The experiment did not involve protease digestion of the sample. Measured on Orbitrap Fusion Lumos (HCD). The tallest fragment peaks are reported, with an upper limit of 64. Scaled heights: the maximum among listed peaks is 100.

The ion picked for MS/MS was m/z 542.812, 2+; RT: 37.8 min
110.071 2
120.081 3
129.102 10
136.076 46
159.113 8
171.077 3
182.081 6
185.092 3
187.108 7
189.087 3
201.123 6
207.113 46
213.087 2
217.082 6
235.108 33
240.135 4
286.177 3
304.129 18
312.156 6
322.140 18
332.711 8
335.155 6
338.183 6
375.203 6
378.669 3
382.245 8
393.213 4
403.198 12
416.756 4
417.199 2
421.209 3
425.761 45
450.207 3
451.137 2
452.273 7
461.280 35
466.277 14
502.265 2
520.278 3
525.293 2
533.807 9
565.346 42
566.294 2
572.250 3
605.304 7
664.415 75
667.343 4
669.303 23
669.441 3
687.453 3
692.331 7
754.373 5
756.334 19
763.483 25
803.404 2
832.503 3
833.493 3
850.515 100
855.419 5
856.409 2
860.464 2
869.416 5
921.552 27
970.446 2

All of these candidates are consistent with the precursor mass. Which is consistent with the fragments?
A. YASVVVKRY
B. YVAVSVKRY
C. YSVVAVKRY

(A)

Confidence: 99%
Peaks accounted for:
182.081,y1+
338.183,y2+
466.277,y3+
565.346,y4+
664.415,y5+
332.711,y5++
763.483,y6+
382.245,y6++
850.515,y7+
425.761,y7++
921.552,y8+
461.280,y8++
235.108,b2+
322.140,b3+
421.209,b4+
520.278,b5+
452.273,b8++
832.503,y7-H2O+
833.493,y7-NH3+
416.756,y7-H2O++
304.129,b3-H2O+
403.198,b4-H2O+
502.265,b5-H2O+
207.113,a2+
393.213,a4+
533.807,p-H2O++
159.113,int(SV-CO)
187.108,int(SV)
286.177,int(SVV)
136.076,immonium Y
Another precursor seems to contribute: DTISPYSRM(+15.99)/2 at m/z 543.25, with b2+ 217.082, b4+ 417.199, y4+ 572.250, y5+ 669.303, y6+ 756.334, y7+ 869.416